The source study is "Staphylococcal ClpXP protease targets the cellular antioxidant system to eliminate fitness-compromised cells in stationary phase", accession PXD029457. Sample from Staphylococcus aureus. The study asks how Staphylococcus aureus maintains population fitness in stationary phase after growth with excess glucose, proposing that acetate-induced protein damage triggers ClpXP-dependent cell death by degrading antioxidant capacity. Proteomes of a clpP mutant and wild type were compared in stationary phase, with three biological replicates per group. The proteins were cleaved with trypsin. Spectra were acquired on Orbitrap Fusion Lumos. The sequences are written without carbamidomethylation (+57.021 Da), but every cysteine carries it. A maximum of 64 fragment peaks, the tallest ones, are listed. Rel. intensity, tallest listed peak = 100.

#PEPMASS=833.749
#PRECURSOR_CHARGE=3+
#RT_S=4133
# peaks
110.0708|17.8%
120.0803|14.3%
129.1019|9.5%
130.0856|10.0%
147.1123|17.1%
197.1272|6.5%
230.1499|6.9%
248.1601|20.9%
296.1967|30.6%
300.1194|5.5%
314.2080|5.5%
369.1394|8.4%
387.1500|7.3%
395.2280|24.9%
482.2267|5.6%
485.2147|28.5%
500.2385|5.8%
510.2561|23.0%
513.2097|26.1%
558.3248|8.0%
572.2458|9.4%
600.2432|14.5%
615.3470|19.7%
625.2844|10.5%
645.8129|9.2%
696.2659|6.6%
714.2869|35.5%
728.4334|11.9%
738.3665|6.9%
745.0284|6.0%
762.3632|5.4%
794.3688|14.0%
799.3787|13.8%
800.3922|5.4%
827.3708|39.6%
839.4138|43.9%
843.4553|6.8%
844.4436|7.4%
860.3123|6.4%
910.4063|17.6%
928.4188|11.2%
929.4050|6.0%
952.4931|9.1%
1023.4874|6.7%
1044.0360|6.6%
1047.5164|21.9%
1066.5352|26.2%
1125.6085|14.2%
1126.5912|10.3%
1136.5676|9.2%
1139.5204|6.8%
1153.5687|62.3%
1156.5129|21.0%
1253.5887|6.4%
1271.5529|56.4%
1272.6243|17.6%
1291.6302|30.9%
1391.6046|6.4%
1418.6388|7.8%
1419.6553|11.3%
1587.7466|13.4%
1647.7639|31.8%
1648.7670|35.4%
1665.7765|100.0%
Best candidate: ITVVPSDSIPADQEGM(+15.99)DIGPNTVK
Confidence: high, 90%
PTMs: oxidation on M16; Chemical formula: C106H175N27O40S; Calculated monoisotopic mass: 2498.2210 Da; Matched intensity: 17%; Bond coverage: 9 of 23; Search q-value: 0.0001; Observed mass: 2498.225 Da; Stretches of unproven order: I1-V3, V4-I9, P10-A11, D12-E14, G15-M16, P20-V23
Peak annotations: y1 at 147.1123; y5 at 558.3248; y6 at 615.3470; y7 at 728.4334; y8 at 843.4553; y10 at 1047.5164; y13 at 1419.6553; y15 at 1587.7466; y15++ at 794.3688; b3 at 314.2080; y1-H2O at 129.1019; y1-NH3 at 130.0856; b2-H2O at 197.1272; b3-H2O at 296.1967